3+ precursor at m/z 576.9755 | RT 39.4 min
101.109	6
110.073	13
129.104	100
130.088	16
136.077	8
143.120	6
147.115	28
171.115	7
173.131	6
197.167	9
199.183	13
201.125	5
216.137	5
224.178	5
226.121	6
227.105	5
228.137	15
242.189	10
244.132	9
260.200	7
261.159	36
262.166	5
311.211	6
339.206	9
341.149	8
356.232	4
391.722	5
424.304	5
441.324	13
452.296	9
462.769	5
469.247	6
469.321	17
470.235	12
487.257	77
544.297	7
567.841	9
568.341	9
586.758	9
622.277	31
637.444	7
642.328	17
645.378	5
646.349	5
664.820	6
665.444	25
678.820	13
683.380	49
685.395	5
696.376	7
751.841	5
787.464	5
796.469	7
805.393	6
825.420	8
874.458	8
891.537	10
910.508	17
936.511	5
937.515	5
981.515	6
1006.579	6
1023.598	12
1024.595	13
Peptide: LRQEDYHDDAIILK
Est. probability: 99%
Chemical formula: C76H121N21O25
Calculated mass: 1727.8842 Da
Bonds covered: 8 of 13
Neutral mass: 1727.905 Da
Peaks accounted for: 147.115: y1 +K | 260.200: y2 +L | 787.464: y7 | 462.769: y8 2+ +H | 544.297: y9 2+ +Y | 642.328: b5 | 805.393: b6 +Y | 586.758: b9 2+ +HDD | 622.277: b10 2+ +A | 678.820: b11 2+ +I | 129.104: y1-H2O | 130.088: y1-NH3 | 242.189: y2-H2O | 101.109: imm K | 110.073: imm H | 136.077: imm Y
Probable second peptide in the scan: VAGVEGISYTR [z=2] - 171.115: b2 | 228.137: b3 | 696.376: y6 | 825.420: y7 | 981.515: y9

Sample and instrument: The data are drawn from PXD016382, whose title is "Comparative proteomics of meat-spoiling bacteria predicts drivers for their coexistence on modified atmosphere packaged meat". Sample details: material: bacterial cells; medium: meat simulation medium; time: exponential growth phase. The peptides result from digestion with trypsin. Fragmentation by HCD; spectra measured on Q Exactive HF-X.